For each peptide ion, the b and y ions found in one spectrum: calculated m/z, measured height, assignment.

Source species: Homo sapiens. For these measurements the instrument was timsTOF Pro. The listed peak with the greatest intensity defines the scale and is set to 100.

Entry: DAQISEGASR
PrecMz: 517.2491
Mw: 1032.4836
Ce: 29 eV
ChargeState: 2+
peaks:
- [187.071, 16, "b2"]
- [315.130, 17, "b3"]
- [390.210, 10, "y4"]
- [519.252, 23, "y5"]
- [606.284, 100, "y6"]
- [719.368, 24, "y7"]
- [847.427, 18, "y8"]

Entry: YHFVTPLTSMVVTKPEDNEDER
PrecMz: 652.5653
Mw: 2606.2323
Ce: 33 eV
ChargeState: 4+
peaks:
- [301.130, 62, "b2"]
- [389.154, 37, "y6^2"]
- [419.188, 37, "y3"]
- [448.198, 73, "b3"]
- [453.675, 54, "y7^2"]
- [480.253, 57, "b8^2"]
- [502.202, 62, "y8^2"]
- [566.249, 100, "y9^2"]
- [589.289, 57, "b10^2"]
- [616.773, 58, "y10^2"]
- [648.314, 55, "b5"]
- [662.274, 41, "y5"]
- [666.307, 23, "y11^2"]
- [715.842, 38, "y12^2"]
- [745.367, 90, "b6"]
- [781.362, 44, "y13^2"]
- [858.451, 27, "b7"]
- [875.402, 72, "y15^2"]
- [906.344, 23, "y7"]
- [959.499, 51, "b8"]
- [1003.396, 66, "y8"]
- [1030.511, 32, "b18^2"]
- [1030.994, 65, "y18^2"]
- [1046.531, 33, "b9"]
- [1131.491, 68, "y9"]
- [1177.571, 25, "b10"]
- [1331.607, 5, "y11"]

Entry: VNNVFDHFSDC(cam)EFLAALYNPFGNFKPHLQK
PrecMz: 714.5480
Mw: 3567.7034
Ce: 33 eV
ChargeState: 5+
peaks:
- [328.162, 40, "b3"]
- [427.230, 57, "b4"]
- [588.259, 51, "b10^2"]
- [622.367, 27, "y5"]
- [656.862, 34, "y11^2"]
- [689.325, 70, "b6"]
- [713.883, 98, "y12^2"]
- [732.796, 41, "b12^2"]
- [750.462, 26, "y6"]
- [795.415, 5, "y13^2"]
- [806.330, 28, "b13^2"]
- [851.957, 55, "y14^2"]
- [862.872, 65, "b14^2"]
- [887.475, 36, "y15^2"]
- [897.531, 18, "y7"]
- [922.994, 100, "y16^2"]
- [933.909, 40, "b16^2"]
- [973.453, 34, "b8"]
- [979.536, 34, "y17^2"]
- [990.451, 42, "b17^2"]
- [1011.573, 15, "y8"]
- [1068.595, 45, "y9"]
- [1175.512, 30, "b10"]
- [1312.716, 32, "y11"]
- [1335.542, 6, "b11"]
- [1464.585, 36, "b12"]
- [1611.653, 51, "b13"]